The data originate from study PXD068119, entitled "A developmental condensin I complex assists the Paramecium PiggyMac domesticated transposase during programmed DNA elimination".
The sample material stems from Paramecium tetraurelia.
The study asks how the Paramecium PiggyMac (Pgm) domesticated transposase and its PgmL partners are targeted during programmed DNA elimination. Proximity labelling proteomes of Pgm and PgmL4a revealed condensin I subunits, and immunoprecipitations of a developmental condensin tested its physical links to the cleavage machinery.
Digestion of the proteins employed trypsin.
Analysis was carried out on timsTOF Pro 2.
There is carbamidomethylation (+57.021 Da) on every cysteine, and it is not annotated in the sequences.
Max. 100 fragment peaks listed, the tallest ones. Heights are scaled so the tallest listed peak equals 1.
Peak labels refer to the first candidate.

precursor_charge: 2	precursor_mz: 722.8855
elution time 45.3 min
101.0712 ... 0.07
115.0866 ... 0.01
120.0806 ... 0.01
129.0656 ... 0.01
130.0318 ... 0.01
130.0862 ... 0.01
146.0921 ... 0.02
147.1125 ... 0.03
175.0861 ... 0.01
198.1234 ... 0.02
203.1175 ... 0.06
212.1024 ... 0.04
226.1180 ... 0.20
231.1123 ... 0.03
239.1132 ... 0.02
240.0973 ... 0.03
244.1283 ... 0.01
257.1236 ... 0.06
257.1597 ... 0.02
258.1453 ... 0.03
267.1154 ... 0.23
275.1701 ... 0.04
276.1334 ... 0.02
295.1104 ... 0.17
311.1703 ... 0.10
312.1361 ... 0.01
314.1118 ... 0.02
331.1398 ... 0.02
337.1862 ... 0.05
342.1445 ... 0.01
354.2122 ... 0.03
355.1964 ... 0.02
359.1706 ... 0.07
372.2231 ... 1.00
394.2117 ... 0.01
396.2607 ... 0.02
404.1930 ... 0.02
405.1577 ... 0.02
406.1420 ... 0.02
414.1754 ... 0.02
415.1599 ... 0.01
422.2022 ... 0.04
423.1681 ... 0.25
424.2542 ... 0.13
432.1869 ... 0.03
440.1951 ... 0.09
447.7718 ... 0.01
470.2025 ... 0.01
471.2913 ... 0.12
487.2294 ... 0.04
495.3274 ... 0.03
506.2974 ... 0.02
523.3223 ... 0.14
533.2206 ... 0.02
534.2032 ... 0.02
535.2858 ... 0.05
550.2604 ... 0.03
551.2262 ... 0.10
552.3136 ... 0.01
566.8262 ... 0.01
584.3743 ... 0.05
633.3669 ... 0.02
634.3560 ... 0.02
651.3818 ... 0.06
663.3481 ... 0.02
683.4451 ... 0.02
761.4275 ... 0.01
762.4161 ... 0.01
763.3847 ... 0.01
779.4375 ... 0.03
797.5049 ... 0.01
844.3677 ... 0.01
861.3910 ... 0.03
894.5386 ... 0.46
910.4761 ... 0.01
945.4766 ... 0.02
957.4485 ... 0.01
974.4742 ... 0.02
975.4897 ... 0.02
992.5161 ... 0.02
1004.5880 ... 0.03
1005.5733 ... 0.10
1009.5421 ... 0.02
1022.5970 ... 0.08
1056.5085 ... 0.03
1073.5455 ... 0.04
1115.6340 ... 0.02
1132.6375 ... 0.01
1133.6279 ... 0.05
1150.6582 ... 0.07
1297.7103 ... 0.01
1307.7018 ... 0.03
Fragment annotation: 147.11 [y1 +K], 275.17 [y2 +Q], 372.22 [y3 +P], 471.29 [y4 +V], 584.37 [y5 +L], 683.45 [y6 +V], 894.54 [y8 +PN], 447.77 [y8 2+], 1022.60 [y9 +Q], 1150.66 [y10 +Q], 295.11 [b2 +M[Oxidation]F], 423.17 [b3 +Q], 551.23 [b4 +Q], 861.39 [b7 +PNV], 974.47 [b8 +L], 1073.55 [b9 +V], 130.09 [y1-NH3], 257.16 [y2-H2O], 258.15 [y2-NH3], 354.21 [y3-H2O], 355.20 [y3-NH3], 1005.57 [y9-NH3], 1133.63 [y10-NH3], 231.11 [b2-CH4SO], 359.17 [b3-CH4SO], 405.16 [b3-H2O], 406.14 [b3-NH3], 487.23 [b4-CH4SO], 533.22 [b4-H2O], 534.20 [b4-NH3], 844.37 [b7-NH3], 910.48 [b8-CH4SO], 957.45 [b8-NH3], 1009.54 [b9-CH4SO], 1056.51 [b9-NH3], 267.12 [a2], 198.12 [internal QP-CO], 212.10 [internal PN], 226.12 [internal QP], 257.12 [internal QQ], 276.13 [internal FQ], 311.17 [internal PNV], 404.19 [internal FQQ], 424.25 [internal PNVL], 523.32 [internal PNVLV], 101.07 [imm(Q)], 120.08 [imm(F)]
ID: M[Oxidation]FQQPNVLVPQK
Confidence: secure, 99%
Molecular formula: C65H105N17O18S
Monoisotopic mass: 1443.7544 Da
Matched intensity: 80%
Backbone bonds with an ion: 9 of 11
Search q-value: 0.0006
Neutral mass: 1443.756 Da